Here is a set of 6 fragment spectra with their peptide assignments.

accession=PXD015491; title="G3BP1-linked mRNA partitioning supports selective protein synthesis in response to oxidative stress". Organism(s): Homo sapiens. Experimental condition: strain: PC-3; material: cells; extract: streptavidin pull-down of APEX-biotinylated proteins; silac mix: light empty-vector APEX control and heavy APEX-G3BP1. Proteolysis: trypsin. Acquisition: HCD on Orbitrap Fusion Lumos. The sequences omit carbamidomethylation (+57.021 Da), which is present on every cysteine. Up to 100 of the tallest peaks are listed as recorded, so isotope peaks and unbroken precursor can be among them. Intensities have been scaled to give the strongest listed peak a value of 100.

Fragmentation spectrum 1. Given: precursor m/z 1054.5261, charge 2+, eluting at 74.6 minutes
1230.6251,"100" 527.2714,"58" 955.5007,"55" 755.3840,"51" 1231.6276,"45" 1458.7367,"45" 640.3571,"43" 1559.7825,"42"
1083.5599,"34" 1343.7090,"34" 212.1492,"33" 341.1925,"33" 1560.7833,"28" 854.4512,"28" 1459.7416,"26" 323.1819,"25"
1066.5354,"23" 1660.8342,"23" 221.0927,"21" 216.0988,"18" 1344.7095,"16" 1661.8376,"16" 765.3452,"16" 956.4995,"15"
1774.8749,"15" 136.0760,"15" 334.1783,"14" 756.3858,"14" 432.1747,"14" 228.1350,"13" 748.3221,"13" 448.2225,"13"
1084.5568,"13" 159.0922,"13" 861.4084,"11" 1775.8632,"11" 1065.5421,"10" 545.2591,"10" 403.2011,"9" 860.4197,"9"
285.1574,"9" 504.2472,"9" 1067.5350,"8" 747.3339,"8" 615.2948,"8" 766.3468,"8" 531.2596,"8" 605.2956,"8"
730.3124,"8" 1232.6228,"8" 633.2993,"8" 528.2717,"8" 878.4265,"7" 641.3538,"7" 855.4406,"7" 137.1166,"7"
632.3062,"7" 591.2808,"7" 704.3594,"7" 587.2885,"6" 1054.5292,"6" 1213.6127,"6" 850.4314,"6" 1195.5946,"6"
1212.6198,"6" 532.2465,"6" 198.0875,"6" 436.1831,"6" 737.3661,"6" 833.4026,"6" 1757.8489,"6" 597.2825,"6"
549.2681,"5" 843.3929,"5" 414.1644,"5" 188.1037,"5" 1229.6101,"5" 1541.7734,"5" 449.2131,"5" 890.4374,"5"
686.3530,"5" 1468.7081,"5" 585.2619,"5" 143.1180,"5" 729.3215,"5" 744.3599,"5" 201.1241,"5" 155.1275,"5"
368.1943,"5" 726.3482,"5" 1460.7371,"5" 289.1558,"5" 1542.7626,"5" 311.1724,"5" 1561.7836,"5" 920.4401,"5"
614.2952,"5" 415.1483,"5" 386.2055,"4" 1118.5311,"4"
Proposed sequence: YGINTTDIFQTVDLWEGK[+8.0142]
Estimated confidence: 0.99
Modifications: a heavy SILAC label on K18 | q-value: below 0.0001
Assignments: imm(Y) 136.0760 | y1-18 137.1166 | y1 155.1275 | imm(W) 159.0922 | NT-28 internal 188.1037 | NT-18 internal 198.0875 | TV internal 201.1241 | y2 212.1492 | NT internal 216.0988 | b2 221.0927 | IN internal 228.1350 | GIN internal 285.1574 | y3-18 323.1819 | b3 334.1783 | y3 341.1925 | GINT internal 386.2055 | NTTD internal 432.1747 | b4 448.2225 | DIFQ internal 504.2472 | y4 527.2714 | y4 isotope 528.2717 | b5-18 531.2596 | b5-17 532.2465 | b5 549.2681 | b6-18 632.3062 | y5 640.3571 | y6-18 737.3661 | b7-18 747.3339 | b7-17 748.3221 | y6 755.3840 | y6 isotope 756.3858 | b7 765.3452 | b7 isotope 766.3468 | a8 850.4314 | y7 854.4512 | b8-18 860.4197 | b8-17 861.4084 | b8 878.4265 | y8 955.5007 | y8 isotope 956.4995 | p^2 1054.5292 | y9-18 1065.5421 | y9-17 1066.5354 | y9-17 isotope 1067.5350 | y9 1083.5599 | y9 isotope 1084.5568 | y10-18 1212.6198 | y10-17 1213.6127 | y10 1230.6251 | y10 isotope 1231.6276 | y10 2nd isotope 1232.6228 | y11 1343.7090 | y11 isotope 1344.7095 | y12 1458.7367 | y12 isotope 1459.7416 | y12 2nd isotope 1460.7371 | b13 1468.7081 | y13-18 1541.7734 | y13 1559.7825 | y13 isotope 1560.7833 | y13 2nd isotope 1561.7836 | y14 1660.8342 | y14 isotope 1661.8376 | y15-17 1757.8489 | y15 1774.8749 | y15 isotope 1775.8632

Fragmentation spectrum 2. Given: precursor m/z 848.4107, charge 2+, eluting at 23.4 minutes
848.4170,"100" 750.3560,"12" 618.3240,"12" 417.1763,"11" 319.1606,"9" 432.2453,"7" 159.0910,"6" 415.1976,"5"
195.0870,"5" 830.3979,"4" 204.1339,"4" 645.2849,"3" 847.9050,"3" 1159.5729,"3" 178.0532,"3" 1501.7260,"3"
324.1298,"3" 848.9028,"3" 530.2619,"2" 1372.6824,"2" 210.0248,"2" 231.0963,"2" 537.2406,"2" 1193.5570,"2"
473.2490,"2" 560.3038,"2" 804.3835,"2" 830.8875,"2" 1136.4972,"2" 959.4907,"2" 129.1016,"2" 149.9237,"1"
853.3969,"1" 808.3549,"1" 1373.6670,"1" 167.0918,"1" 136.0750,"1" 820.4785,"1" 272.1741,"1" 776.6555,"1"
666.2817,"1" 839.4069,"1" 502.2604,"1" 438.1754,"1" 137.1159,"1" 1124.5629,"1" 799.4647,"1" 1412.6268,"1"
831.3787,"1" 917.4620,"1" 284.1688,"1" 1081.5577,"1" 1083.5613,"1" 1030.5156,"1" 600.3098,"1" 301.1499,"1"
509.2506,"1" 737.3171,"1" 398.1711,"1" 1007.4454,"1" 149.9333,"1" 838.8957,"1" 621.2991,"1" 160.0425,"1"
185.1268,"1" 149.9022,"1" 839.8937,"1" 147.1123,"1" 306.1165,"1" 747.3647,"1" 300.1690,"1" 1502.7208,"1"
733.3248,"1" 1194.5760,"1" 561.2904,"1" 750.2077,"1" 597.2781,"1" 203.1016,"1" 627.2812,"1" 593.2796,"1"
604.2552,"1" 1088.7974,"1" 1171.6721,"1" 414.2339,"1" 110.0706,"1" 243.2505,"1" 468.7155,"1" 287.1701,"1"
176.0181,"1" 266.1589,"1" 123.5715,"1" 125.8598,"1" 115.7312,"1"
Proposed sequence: GHENVEAAQAEYIEK[+8.0142]
Estimated confidence: 0.99
Modifications: a heavy SILAC label on K15 | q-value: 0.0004
Assignments: imm(H) 110.0706 | imm(Y) 136.0750 | y1-18 137.1159 | a2 167.0918 | b2 195.0870 | y2-18 266.1589 | y2 284.1688 | b3-18 306.1165 | b3 324.1298 | b4 438.1754 | b9^2 468.7155 | b5 537.2406 | b6 666.2817 | b7 737.3171 | b8 808.3549 | p-18^2 839.4069 | y8 959.4907 | b10 1007.4454 | y9 1030.5156 | b11 1136.4972 | y10 1159.5729 | y12 1372.6824 | b13 1412.6268 | y13 1501.7260 | y13 isotope 1502.7208

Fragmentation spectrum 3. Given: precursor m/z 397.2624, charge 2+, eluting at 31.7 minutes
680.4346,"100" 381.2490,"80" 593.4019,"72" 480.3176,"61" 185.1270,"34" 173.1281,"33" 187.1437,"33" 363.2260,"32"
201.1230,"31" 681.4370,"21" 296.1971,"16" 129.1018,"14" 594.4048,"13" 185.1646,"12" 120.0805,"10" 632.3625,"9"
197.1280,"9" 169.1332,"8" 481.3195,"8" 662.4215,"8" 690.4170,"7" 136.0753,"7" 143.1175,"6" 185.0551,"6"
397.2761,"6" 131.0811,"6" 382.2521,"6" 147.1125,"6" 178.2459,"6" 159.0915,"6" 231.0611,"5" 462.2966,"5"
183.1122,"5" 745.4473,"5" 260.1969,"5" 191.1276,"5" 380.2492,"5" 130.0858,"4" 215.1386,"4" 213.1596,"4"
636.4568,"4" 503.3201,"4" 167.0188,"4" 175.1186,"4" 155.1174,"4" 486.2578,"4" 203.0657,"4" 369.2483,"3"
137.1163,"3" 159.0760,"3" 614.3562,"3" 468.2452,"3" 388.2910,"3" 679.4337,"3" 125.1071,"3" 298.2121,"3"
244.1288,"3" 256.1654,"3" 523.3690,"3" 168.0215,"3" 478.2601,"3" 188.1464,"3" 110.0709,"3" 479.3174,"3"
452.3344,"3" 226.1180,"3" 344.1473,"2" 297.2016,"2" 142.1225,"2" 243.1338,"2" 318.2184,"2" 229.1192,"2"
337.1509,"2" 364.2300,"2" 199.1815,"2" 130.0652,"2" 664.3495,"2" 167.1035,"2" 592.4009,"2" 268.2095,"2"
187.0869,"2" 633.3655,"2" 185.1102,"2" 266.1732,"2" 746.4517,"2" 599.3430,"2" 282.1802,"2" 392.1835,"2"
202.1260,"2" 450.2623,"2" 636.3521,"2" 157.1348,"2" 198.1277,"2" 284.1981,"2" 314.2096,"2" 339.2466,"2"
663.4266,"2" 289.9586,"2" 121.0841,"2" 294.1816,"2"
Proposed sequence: LSIVPVR[+10.0083]
Estimated confidence: 0.99
Modifications: a heavy SILAC label on R7 | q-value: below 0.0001
Assignments: VP-28 internal 169.1332 | a2 173.1281 | b2-18 183.1122 | y1 185.1270 | IV-28 internal 185.1646 | VP internal 197.1280 | b2 201.1230 | b2 isotope 202.1260 | IV internal 213.1596 | y2 284.1981 | b3-18 296.1971 | b3-18 isotope 297.2016 | b3 314.2096 | y3 381.2490 | y3 isotope 382.2521 | y4 480.3176 | y4 isotope 481.3195 | y5 593.4019 | y5 isotope 594.4048 | y6-18 662.4215 | y6-18 isotope 663.4266 | y6 680.4346 | y6 isotope 681.4370

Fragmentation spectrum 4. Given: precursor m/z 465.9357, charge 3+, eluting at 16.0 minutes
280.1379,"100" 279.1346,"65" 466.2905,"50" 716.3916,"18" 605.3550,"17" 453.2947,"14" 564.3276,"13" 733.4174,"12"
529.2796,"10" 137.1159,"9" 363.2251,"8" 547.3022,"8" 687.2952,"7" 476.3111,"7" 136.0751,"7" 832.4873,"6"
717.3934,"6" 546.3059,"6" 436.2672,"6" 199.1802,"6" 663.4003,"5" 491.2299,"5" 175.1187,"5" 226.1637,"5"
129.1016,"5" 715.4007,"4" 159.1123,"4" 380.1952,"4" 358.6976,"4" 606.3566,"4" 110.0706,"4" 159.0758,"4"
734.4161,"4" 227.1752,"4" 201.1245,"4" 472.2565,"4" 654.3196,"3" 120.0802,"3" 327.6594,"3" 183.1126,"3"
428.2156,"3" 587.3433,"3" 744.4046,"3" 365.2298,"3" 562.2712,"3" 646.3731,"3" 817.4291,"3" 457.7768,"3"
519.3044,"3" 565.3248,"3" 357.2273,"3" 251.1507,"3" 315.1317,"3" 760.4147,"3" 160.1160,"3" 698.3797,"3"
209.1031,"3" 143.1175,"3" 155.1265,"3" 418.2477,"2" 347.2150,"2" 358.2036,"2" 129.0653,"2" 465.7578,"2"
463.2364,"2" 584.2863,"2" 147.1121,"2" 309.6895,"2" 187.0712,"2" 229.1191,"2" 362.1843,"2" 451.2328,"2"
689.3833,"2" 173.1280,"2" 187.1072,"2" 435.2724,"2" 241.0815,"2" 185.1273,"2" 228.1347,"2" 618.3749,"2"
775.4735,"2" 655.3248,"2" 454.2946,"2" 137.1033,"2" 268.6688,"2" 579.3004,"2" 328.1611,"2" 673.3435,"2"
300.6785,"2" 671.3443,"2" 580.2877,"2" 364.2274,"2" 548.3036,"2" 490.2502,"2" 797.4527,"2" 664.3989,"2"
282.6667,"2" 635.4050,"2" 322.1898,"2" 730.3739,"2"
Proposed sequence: K[+8.0142]LDAQVQELHAK[+8.0142]
Estimated confidence: 0.99
Modifications: a heavy SILAC label on K1 and a heavy SILAC label on K12 | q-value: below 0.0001
Assignments: imm(H) 110.0706 | y1-18 137.1159 | y1 155.1265 | y2 226.1637 | b5^2 282.6667 | DAQ internal 315.1317 | LHA internal 322.1898 | b3-18 347.2150 | y6-18^2 358.2036 | y6-17^2 358.6976 | ELH-18 internal 362.1843 | y3 363.2251 | y3 isotope 364.2274 | b3 365.2298 | ELH internal 380.1952 | LDAQ internal 428.2156 | b4 436.2672 | ELHA internal 451.2328 | y8-17^2 472.2565 | y4 476.3111 | b5-17 547.3022 | b5-17 isotope 548.3036 | b5 564.3276 | y5-18 587.3433 | y5 605.3550 | y5 isotope 606.3566 | a6 635.4050 | b6-17 646.3731 | b6 663.4003 | b6 isotope 664.3989 | y6-18 715.4007 | y6-17 716.3916 | y6-17 isotope 717.3934 | y6 733.4174 | y6 isotope 734.4161 | y7 832.4873

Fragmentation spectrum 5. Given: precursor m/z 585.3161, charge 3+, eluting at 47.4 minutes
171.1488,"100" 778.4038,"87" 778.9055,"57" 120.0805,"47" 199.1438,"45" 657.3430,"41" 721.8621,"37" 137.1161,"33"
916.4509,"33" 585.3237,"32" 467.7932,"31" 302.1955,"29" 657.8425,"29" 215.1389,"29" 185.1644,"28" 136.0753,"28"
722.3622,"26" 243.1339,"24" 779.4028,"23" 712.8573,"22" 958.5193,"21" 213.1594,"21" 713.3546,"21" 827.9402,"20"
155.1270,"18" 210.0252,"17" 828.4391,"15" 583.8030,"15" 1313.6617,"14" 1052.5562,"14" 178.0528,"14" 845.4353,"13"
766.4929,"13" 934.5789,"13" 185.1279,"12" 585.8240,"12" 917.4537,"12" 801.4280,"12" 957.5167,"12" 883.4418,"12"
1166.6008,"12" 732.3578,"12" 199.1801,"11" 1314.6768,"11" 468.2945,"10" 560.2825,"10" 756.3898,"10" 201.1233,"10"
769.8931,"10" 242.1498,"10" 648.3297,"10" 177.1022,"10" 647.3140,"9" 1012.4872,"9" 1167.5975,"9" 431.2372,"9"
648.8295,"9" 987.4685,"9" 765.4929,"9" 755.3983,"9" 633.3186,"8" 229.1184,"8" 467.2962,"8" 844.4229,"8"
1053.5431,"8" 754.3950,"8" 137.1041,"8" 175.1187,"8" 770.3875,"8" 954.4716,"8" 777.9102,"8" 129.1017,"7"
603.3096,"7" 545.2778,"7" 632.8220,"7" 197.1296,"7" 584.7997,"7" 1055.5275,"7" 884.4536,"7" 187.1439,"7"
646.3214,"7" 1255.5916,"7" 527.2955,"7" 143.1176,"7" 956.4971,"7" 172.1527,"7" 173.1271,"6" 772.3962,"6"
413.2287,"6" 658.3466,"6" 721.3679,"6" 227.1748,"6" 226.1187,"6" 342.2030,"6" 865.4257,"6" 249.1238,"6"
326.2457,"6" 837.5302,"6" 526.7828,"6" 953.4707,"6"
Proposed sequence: VVIEFNK[+8.0142]DQLEEFK[+8.0142]
Estimated confidence: 0.99
Modifications: a heavy SILAC label on K7 and a heavy SILAC label on K14 | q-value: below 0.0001
Assignments: imm(F) 120.0805 | y1-18 137.1161 | y1 155.1270 | a2 171.1488 | a2 isotope 172.1527 | VI-28 internal 185.1644 | b2 199.1438 | VI internal 213.1594 | IE-28 internal 215.1389 | QL internal 242.1498 | IE internal 243.1339 | y2 302.1955 | VIE internal 342.2030 | y3-18 413.2287 | y3 431.2372 | y8^2 526.7828 | y4 560.2825 | y10-18^2 648.3297 | y10-18^2 isotope 648.8295 | y10^2 657.3430 | y10^2 isotope 657.8425 | y10^2 2nd isotope 658.3466 | y11-18^2 712.8573 | y11-18^2 isotope 713.3546 | y11^2 721.8621 | y11^2 isotope 722.3622 | y12-17^2 769.8931 | y12^2 778.4038 | y12^2 isotope 778.9055 | y12^2 2nd isotope 779.4028 | y6 801.4280 | y13^2 827.9402 | y13^2 isotope 828.4391 | y7 916.4509 | y7 isotope 917.4537 | y8 1052.5562 | y9 1166.6008 | y9 isotope 1167.5975 | y10 1313.6617

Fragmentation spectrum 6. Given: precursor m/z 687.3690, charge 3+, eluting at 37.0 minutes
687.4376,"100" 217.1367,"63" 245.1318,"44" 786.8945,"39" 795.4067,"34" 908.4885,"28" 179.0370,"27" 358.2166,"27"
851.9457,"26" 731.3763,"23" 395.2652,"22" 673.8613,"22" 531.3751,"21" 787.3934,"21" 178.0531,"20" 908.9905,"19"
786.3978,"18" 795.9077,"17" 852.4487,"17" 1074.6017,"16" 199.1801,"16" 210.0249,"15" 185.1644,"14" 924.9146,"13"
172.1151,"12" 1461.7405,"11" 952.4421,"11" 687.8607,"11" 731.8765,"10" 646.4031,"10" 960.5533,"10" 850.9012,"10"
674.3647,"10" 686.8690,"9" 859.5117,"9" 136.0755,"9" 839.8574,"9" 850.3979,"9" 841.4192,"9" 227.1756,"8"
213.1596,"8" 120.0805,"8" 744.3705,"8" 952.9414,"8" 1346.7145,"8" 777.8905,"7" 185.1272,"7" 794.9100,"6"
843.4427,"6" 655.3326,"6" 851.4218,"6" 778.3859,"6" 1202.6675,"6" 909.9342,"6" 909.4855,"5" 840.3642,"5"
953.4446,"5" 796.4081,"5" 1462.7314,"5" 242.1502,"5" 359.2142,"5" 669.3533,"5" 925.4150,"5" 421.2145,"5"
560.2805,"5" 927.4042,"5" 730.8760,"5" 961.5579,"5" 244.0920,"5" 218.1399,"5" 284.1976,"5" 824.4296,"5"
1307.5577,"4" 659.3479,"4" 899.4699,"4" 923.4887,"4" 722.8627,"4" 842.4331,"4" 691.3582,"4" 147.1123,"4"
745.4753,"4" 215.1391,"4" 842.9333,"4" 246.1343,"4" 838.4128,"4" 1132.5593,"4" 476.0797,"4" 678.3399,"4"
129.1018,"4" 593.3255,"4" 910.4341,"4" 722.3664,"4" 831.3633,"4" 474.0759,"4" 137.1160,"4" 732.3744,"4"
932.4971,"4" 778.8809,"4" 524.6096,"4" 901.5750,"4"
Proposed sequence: MILIQDGSQNTNVDK[+8.0142]PLR[+10.0083]
Estimated confidence: 0.99
Modifications: a heavy SILAC label on K15 and a heavy SILAC label on R18 | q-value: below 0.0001
Assignments: y1 185.1272 | IL-28 internal 199.1801 | a2 217.1367 | a2 isotope 218.1399 | IL internal 227.1756 | IQ internal 242.1502 | QD internal 244.0920 | b2 245.1318 | b2 isotope 246.1343 | b3 358.2166 | y3 395.2652 | y4 531.3751 | y10-17^2 593.3255 | y5 646.4031 | y12^2 673.8613 | y12^2 isotope 674.3647 | y13-18^2 722.3664 | y13-17^2 722.8627 | y13^2 731.3763 | y13^2 isotope 731.8765 | y13^2 2nd isotope 732.3744 | y6 745.4753 | y14-18^2 786.3978 | y14-17^2 786.8945 | y14-17^2 isotope 787.3934 | y14^2 795.4067 | y14^2 isotope 795.9077 | y14^2 2nd isotope 796.4081 | b8-17 841.4192 | y15-17^2 843.4427 | y15^2 851.9457 | y15^2 isotope 852.4487 | y7 859.5117 | y16^2 908.4885 | y16^2 isotope 908.9905 | y16^2 2nd isotope 909.4855 | y8 960.5533 | y8 isotope 961.5579 | y9 1074.6017 | y10 1202.6675 | y12 1346.7145 | y13 1461.7405 | y13 isotope 1462.7314